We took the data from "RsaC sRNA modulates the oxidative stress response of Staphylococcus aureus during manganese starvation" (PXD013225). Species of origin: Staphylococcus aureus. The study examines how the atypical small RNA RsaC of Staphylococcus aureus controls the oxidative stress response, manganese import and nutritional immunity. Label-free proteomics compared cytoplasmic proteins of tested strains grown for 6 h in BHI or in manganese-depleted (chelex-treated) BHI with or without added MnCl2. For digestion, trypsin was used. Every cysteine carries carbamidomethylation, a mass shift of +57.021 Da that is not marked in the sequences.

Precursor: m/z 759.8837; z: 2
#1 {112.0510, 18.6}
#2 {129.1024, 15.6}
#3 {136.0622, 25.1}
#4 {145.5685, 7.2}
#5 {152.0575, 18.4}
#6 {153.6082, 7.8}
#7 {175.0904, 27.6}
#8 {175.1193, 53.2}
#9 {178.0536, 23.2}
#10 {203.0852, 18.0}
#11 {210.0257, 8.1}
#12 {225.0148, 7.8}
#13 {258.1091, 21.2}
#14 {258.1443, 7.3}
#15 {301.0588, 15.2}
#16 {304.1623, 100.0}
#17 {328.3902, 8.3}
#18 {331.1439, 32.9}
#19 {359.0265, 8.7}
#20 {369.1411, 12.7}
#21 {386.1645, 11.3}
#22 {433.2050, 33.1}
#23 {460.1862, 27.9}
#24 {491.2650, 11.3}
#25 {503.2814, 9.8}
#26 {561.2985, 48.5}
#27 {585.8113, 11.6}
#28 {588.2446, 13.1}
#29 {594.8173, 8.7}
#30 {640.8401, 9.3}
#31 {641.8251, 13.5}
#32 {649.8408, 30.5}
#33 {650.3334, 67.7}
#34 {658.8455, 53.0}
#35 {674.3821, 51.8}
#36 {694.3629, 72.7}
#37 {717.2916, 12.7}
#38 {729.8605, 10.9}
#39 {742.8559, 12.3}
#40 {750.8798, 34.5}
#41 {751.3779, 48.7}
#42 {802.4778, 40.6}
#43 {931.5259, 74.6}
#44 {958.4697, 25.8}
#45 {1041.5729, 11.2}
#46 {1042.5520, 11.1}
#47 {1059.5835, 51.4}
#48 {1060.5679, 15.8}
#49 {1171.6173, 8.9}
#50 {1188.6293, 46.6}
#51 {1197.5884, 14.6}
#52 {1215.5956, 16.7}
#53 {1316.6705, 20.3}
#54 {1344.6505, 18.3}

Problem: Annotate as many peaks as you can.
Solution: 175.12: y1, 304.16: y2, 433.21: y3, 561.30: y4, 674.38: y5, 802.48: y6, 931.53: y7, 1059.58: y8, 1188.63: y9, 594.82: y9(2+), 1316.67: y10, 658.85: y10(2+), 694.36: y11(2+), 203.09: b2, 331.14: b3, 460.19: b4, 588.24: b5, 717.29: b6, 958.47: b8, 1215.60: b10, 1344.65: b11, 1041.57: y8-H2O, 1042.55: y8-NH3, 585.81: y9-H2O(2+), 649.84: y10-H2O(2+), 650.33: y10-NH3(2+), 1197.59: b10-H2O, 175.09: a2, 750.88: p-H2O(2+), 751.38: p-NH3(2+), 258.11: QE internal, 258.14: EK internal

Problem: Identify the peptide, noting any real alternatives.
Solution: MAQEQEKLKEER [0.99]

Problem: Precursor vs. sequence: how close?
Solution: Theory gives m/z 759.8827; the error is then +1.4 ppm.

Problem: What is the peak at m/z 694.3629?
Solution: The ion observed at m/z 694.3629 is y11(2+). It represents the last 11 residues (AQEQEKLKEER), charge 2+.

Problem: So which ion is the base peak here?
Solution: m/z 304.1623 is due to y2, that is, the last 2 residues (ER), charge 1+.

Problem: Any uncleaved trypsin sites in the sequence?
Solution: Cleavage was missed after K7 and K9, for a total of 2.